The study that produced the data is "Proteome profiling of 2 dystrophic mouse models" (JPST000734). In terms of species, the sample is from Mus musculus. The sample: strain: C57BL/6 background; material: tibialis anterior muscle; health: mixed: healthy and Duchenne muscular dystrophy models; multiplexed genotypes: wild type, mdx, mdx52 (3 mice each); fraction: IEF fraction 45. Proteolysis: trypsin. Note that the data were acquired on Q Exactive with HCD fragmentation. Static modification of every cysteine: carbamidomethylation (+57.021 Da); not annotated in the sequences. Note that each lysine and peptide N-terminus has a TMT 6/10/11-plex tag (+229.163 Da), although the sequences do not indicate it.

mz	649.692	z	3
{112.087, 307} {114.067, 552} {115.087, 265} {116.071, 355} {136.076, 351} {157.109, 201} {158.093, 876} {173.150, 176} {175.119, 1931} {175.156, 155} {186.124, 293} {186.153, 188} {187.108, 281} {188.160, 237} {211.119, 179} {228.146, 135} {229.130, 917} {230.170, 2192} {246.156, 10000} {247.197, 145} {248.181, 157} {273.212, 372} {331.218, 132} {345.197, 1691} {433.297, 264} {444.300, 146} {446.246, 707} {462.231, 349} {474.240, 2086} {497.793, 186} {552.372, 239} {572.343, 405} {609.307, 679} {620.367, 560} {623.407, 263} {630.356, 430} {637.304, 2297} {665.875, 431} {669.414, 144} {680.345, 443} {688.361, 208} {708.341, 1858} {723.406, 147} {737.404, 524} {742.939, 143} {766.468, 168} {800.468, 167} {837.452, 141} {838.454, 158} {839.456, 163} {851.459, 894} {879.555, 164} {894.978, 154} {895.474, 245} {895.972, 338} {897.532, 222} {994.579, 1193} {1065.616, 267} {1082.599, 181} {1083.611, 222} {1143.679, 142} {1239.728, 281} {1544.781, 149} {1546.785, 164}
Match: DEYAPPKAE[+14.0157]LDAR
Confidence: 70%
Lower-ranked matches: DEYAPPKAELD[+14.0157]AR, 20%
Precursor neutral mass: 1946.054 Da
Matched peaks, assuming the first: 246.16 -> y2; 637.30 -> b3; 230.17 -> whole tag; 474.24 -> b2; 175.12 -> y1; 708.34 -> b4; 345.20 -> b1; 229.13 -> y2-17; 851.46 -> b11^2; 158.09 -> y1-17; 446.25 -> a2; 609.31 -> a3; 620.37 -> y9^2; 737.40 -> b9^2; 680.35 -> a4; 665.88 -> b8^2; 630.36 -> b7^2; 136.08 -> immonium Y; 112.09 -> immonium R-17; 1239.73 -> y9; 623.41 -> int. APPK; 552.37 -> int. PPK; 688.36 -> y6; 157.11 -> y1-18; 766.47 -> int. PPKAE[+14.0157]; 879.56 -> int. PPKAE[+14.0157]L; 669.41 -> int. PKAE[+14.0157]; 228.15 -> y2-18